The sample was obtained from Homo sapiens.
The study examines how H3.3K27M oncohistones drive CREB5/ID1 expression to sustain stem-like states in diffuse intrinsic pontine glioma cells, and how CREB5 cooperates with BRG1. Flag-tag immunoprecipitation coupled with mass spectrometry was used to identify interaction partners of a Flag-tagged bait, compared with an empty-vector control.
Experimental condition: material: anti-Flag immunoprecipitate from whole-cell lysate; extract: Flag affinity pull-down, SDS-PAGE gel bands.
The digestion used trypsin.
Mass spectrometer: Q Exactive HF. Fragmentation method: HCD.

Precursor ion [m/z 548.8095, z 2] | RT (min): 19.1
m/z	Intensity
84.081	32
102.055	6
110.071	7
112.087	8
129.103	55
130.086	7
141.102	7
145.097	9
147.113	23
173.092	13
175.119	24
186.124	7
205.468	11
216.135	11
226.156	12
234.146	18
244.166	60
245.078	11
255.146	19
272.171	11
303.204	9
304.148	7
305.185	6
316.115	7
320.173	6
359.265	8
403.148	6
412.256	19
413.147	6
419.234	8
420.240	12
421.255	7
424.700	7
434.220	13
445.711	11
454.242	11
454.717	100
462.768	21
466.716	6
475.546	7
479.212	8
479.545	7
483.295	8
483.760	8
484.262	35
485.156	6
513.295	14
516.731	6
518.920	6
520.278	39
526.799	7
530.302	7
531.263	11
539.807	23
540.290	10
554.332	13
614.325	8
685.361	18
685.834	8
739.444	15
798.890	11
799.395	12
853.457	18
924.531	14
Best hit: unassigned
Precursor neutral mass: 1095.604 Da